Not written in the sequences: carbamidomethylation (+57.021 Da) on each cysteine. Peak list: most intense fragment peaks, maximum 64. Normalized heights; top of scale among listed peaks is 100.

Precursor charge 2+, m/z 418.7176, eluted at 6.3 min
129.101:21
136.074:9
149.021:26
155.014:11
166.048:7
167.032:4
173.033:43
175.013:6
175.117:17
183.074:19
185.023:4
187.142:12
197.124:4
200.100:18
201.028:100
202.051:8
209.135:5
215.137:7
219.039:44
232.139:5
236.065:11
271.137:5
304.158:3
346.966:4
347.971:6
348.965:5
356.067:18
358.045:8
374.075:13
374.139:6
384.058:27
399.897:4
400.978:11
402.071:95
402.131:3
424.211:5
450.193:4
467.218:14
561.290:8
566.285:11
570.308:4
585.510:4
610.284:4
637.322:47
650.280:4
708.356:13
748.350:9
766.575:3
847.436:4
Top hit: AQAVYER (99%)
Error: +2.2 ppm
Bond coverage: 5 of 6
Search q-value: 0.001
Order not fixed by the main ion series: A1-Q2
Assignments: 175.12 (y(1)) | 304.16 (y(2)) | 467.22 (y(3)) | 566.29 (y(4)) | 637.32 (y(5)) | 200.10 (b(2)) | 271.14 (b(3)) | 450.19 (y(3)-NH3) | 748.35 (y(6)-NH3) | 183.07 (b(2)-NH3) | 136.07 (Imm-Y)

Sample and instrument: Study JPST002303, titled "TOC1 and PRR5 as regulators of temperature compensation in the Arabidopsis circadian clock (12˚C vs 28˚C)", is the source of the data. Species of origin: Arabidopsis thaliana. Proteolytic enzyme: trypsin. Tandem mass spectra were obtained on Orbitrap Exploris 480 by means of HCD fragmentation.